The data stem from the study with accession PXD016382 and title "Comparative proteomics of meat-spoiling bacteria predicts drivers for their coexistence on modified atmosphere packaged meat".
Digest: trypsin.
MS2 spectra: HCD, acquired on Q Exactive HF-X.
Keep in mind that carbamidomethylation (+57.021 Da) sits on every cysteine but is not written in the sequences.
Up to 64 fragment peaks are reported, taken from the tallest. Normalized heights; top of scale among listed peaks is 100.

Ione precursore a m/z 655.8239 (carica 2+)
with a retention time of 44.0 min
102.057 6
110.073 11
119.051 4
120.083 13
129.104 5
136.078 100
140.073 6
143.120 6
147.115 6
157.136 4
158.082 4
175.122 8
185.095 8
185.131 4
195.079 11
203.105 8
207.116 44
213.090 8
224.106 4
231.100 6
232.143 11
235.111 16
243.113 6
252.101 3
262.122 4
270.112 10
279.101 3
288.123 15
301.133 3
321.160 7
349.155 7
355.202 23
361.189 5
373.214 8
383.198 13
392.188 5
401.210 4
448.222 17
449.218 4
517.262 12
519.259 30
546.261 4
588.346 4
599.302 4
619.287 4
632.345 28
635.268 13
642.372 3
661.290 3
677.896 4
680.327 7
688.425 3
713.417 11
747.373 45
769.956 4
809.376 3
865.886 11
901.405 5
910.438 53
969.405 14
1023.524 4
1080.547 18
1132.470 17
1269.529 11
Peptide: ETGLYDLASEGR, almost certain, 99%
Error: +13.9 ppm; Bonds covered: 10 of 11; Species: Carnobacterium divergens; Observed mass: 1309.633 Da
Fragment matches: y1 at 175.122, y2 at 232.143, y3 at 361.189, y4 at 448.222, y5 at 519.259, y6 at 632.345, y7 at 747.373, y8 at 910.438, y9 at 1023.524, y10 at 1080.547, b2 at 231.100, b3 at 288.123, b4 at 401.210, b2-H2O at 213.090, b3-H2O at 270.112, b4-H2O at 383.198, b5-H2O at 546.261, b6-H2O at 661.290, a1 at 102.057, a2 at 203.105, a4 at 373.214, int. LA-CO at 157.136, int. LA at 185.131, int. YD at 279.101, int. LYD at 392.188, imm(Y) at 136.078
Likely interfering peptide: YASGGFIHYCEYPNMR (3+, m/z 655.63): b2 at 235.111, y4 at 517.262, y5 at 680.327, y6 at 809.376, y7 at 969.405, y8 at 1132.470, y9 at 1269.529